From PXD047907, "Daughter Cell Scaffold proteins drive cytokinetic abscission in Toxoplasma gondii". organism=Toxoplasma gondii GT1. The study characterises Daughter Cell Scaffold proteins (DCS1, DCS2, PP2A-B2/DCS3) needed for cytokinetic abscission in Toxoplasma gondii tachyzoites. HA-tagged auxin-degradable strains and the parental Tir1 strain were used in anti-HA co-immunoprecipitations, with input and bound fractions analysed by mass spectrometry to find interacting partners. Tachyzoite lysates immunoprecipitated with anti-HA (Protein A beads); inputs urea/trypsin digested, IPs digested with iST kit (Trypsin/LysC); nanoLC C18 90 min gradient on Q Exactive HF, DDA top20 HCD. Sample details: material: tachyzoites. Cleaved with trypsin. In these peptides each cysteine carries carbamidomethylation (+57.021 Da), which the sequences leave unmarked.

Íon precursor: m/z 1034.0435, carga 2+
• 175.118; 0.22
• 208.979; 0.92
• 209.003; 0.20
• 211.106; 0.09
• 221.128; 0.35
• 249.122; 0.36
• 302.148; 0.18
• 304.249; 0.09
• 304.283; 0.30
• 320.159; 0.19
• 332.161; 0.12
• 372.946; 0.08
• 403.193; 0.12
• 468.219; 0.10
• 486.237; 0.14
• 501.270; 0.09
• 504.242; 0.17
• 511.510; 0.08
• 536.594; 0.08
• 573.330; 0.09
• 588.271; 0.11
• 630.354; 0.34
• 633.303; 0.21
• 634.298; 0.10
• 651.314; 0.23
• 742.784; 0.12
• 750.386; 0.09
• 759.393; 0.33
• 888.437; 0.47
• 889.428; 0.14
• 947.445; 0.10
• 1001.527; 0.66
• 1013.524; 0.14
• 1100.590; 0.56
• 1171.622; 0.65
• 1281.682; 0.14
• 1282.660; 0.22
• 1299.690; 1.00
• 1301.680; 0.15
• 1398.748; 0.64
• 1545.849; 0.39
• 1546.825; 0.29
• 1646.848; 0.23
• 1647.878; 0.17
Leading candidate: TFATTFVQAVLEEGGLLDR 0.99
Modifications: none
Formula: C93H147N23O30
Precursor mass error: +1.9 ppm
Share of listed intensity explained: 67%
Backbone bonds with an ion: 14 of 18
Protein: Uncharacterized protein (TGGT1_243930, S7VN54)
Location: 319-337
Precursor neutral mass: 2066.072 Da
Stretches of unproven order: T1-F2, G15-D18
Fragment annotation: y1+ = 175.118, a2+ = 221.128, b2+ = 249.122, b3-H2O+ = 302.148, b3+ = 320.159, b4-H2O+ = 403.193, y9++ = 501.270, b5-H2O+ = 504.242, y5+ = 573.330, y6+ = 630.354, b6-H2O+ = 651.314, b7-H2O+ = 750.386, y7+ = 759.393, y8+ = 888.437, y9+ = 1001.527, y10+ = 1100.590, y11+ = 1171.622, y12-H2O+ = 1281.682, y12-NH3+ = 1282.660, y12+ = 1299.690, y13+ = 1398.748, y14+ = 1545.849, y15+ = 1646.848